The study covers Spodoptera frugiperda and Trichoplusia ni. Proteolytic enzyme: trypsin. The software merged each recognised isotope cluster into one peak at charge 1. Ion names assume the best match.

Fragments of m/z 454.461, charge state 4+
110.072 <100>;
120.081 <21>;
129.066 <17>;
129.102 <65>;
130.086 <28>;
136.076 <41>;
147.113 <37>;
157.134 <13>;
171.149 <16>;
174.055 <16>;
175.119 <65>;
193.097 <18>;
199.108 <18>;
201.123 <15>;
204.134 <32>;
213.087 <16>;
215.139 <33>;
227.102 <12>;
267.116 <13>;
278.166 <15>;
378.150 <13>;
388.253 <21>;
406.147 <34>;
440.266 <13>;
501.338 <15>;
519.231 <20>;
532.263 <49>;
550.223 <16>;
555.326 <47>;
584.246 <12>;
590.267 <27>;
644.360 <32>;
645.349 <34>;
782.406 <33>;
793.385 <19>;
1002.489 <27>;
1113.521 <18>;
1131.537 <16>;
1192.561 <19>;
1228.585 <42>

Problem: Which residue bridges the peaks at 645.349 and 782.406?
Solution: The gap equals 137.057 and corresponds to histidine (H), which has a residue mass of 137.059.

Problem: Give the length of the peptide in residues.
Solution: Peptide length = 17 residues.

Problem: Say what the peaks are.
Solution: [(110.072, "H immonium"), (129.066, "b_2"), (136.076, "Y immonium"), (175.119, "y_1"), (199.108, "int(PE-CO)"), (227.102, "int(PE)"), (532.263, "y_4"), (584.246, "int(PEGYH)"), (645.349, "y_5"), (782.406, "y_6"), (1002.489, "y_8"), (1113.521, "y_9-H2O"), (1131.537, "y_9"), (1228.585, "y_10")]

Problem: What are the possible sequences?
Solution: AGSEAGNPEGYHLGYHR, 99%

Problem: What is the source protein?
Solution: SFRICE_015211 (SFRICE_015211, A0A2H1W4Z3, Spodoptera frugiperda), residues 32 to 48.

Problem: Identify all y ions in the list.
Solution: y1, y4, y5, y6, y8, y9 and y10.